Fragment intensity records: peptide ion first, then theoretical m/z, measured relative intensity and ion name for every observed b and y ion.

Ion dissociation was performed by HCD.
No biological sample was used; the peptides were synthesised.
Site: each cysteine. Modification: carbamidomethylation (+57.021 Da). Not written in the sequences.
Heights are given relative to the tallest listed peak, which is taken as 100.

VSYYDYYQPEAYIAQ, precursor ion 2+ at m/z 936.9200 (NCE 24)
147.0764[41] y1
187.1077[1] b2
218.1135[61] y2
331.1976[11] y3
350.1711[3] b3
494.2609[8] y4
513.2344[3] b4
565.2980[4] y5
628.2613[8] b5
694.3406[1] y6
791.3934[100] y7
919.4520[16] y8
954.3880[12] b7
1082.4465[43] b8
1308.5419[3] b10
1379.5790[16] b11
1542.6423[16] b12
1655.7264[7] b13
1726.7635[5] b14

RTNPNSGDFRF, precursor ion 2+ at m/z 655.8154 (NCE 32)
166.0863[4] y1
258.1561[1] b2
322.1874[23] y2
335.6670[1] b6^2
372.1990[6] b3
421.6912[1] b8^2
421.6932[1] y7^2
469.2518[96] b4
469.2558[96] y3
573.2759[12] b10^2
583.2947[3] b5
584.2827[1] y4
641.3042[1] y5
670.3267[2] b6
727.3482[2] b7
728.3362[2] y6
842.3751[100] b8
842.3792[100] y7
939.4319[6] y8
989.4435[4] b9
1053.4749[2] y9
1154.5225[4] y10

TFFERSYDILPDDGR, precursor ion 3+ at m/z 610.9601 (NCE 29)
175.1190[2] y1
232.1404[17] y2
249.1234[11] b2
280.1272[29] y5^2
336.6692[3] y6^2
347.1674[15] y3
396.1918[1] b3
462.1943[7] y4
523.7325[8] b8^2
559.2471[100] y5
580.2745[2] b9^2
653.8229[2] y11^2
672.3311[11] y6
681.3355[1] b5
718.3442[4] y12^2
768.3675[1] b6
785.4152[4] y7
791.8784[42] y13^2
865.4127[3] y14^2
900.4421[2] y8
931.4308[1] b7
1046.4578[34] b8
1150.5375[1] y10
1159.5419[24] b9
1272.6259[6] b10

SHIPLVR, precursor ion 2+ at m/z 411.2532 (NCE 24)
175.1190[4] y1
225.0982[78] b2
242.6657[1] y4^2
274.1874[1] y2
299.2078[1] y5^2
338.1823[43] b3
367.7372[8] y6^2
387.2714[1] y3
435.2350[1] b4
484.3242[100] y4
548.3191[1] b5
597.4083[38] y5
647.3875[1] b6
734.4672[1] y6

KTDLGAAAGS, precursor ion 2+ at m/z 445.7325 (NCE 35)
106.0499[71] y1
163.0713[67] y2
230.1499[4] b2
234.1084[7] y3
293.6634[5] b6^2
305.1456[3] y4
329.1819[7] b7^2
345.1768[10] b3
364.7005[2] b8^2
458.2609[4] b4
515.2824[9] b5
586.3195[52] b6
657.3566[100] b7
728.3937[34] b8
785.4152[11] b9

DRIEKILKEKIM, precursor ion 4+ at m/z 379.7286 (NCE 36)
136.5713[2] b2^2
150.0583[77] y1
263.1424[15] y2
272.1353[100] b2
321.6821[3] b5^2
324.6911[5] y5^2
334.8842[2] y8^3
375.8924[2] b9^3
378.2242[54] b6^2
381.2331[10] y6^2
385.2194[50] b3
391.2374[20] y3
418.5907[11] b10^3
434.7662[17] b7^2
437.7751[9] y7^2
456.2854[15] b11^3
498.8137[8] b8^2
501.8226[8] y8^2
514.2620[63] b4
520.2800[19] y4
563.3350[11] b9^2
566.3439[2] y9^2
627.3824[15] b10^2
642.3569[89] b5
648.3749[18] y5
755.4410[20] b6
761.4590[9] y6
868.5251[7] b7
874.5430[2] y7
996.6201[3] b8

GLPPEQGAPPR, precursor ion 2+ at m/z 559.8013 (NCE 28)
171.1128[1] b2
175.1190[1] y1
268.1656[1] b3
272.1717[1] y2
313.1745[1] y6^2
369.2245[2] y3
377.6957[1] y7^2
426.2221[3] y8^2
440.2616[1] y4
474.7485[100] y9^2
494.2609[1] b5
497.2831[1] y5
531.2905[1] y10^2
622.3195[1] b6
625.3416[1] y6
679.3409[1] b7
750.3781[1] b8
754.3842[1] y7
851.4370[5] y8
948.4897[4] y9

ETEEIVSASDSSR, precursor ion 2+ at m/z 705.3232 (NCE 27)
175.1190[4] y1
231.0975[10] b2
349.1830[7] y3
360.1401[8] b3
489.1827[19] b4
551.2420[24] y5
602.2668[12] b5
622.2791[46] y6
709.3111[99] y7
808.3795[100] y8
921.4636[24] y9
1050.5062[13] y10
1179.5488[9] y11

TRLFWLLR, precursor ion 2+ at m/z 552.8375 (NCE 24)
175.1190[100] y1
258.1561[24] b2
288.2030[5] y2
371.2401[6] b3
401.2871[7] y3
465.7816[6] b7^2
502.3136[10] y7^2
518.3085[9] b4
587.3664[14] y4
704.3879[14] b5
734.4348[16] y5
817.4719[36] b6
847.5189[54] y6
930.5560[77] b7

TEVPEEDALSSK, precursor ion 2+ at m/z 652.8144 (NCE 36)
147.1128[3] y1
231.0975[100] b2
234.1448[4] y2
321.1768[10] y3
330.1660[5] b3
434.2609[7] y4
488.2351[25] y9^2
505.2980[10] y5
537.7693[1] y10^2
620.3250[6] y6
749.3676[12] y7
878.4102[13] y8
975.4630[44] y9
1074.5314[5] y10

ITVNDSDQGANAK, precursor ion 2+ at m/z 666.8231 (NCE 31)
147.1128[24] y1
215.1390[61] b2
218.1499[12] y2
332.1928[17] y3
403.2299[10] y4
460.2514[31] y5
588.3100[31] y6
703.3369[24] y7
790.3690[45] y8
905.3959[50] y9
1019.4388[100] y10
1118.5072[58] y11
1219.5549[30] y12

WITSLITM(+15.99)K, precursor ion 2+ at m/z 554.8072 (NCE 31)
147.1128[9] y1
294.1482[12] y2
300.1707[26] b2
395.1959[28] y3
401.2183[6] b3
488.2504[1] b4
508.2799[17] y4
601.3344[3] b5
621.3640[11] y5
708.3961[17] y6
809.4437[100] y7
922.5278[21] y8

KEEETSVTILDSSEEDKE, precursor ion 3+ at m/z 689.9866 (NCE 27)
148.0604[81] y1
258.1448[15] b2
276.1554[19] y2
391.1823[13] y3
452.7166[29] b8^2
509.2586[10] b9^2
520.2249[19] y4
526.2249[9] y9^2
565.8006[8] b10^2
649.2675[14] y5
704.3098[19] b6
736.2996[21] y6
803.3781[45] b7
823.3316[50] y7
904.4258[91] b8
938.3585[100] y8
1017.5099[45] b9
1051.4426[56] y9